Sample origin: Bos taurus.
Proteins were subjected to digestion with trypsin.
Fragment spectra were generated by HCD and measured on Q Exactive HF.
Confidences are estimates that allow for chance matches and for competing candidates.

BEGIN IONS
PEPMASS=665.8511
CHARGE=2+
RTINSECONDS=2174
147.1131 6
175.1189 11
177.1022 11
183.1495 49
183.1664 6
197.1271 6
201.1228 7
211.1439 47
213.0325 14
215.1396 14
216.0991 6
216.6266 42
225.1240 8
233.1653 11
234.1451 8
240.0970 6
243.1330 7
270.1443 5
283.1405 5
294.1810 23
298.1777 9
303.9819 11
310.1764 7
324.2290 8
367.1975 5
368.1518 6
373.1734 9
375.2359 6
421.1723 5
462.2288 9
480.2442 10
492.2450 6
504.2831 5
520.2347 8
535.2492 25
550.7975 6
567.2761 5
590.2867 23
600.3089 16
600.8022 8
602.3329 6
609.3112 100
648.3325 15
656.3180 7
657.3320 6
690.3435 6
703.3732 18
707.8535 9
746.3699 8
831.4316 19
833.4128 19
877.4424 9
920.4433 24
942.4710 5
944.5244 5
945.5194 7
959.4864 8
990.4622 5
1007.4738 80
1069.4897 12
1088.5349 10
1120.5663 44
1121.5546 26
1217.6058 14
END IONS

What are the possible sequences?
IPLSSSNQEISR - near certain, 99%

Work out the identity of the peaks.
175.1189 y1+, 375.2359 y3+, 504.2831 y4+, 833.4128 y7+, 920.4433 y8+, 1007.4738 y9+, 1120.5663 y10+, 1217.6058 y11+, 609.3112 y11++, 211.1439 b2+, 324.2290 b3+, 600.3089 y11-H2O++, 600.8022 y11-NH3++, 183.1495 a2+, 657.3320 precursor-NH3++, 201.1228 int LS, 215.1396 int EI-CO, 225.1240 int EI-H2O, 243.1330 int EI, 298.1777 int PLS

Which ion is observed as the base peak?
At m/z 609.3112 the ion is y11++, which denotes the last 11 residues (PLSSSNQEISR), charge 2+.

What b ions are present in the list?
b2 and b3.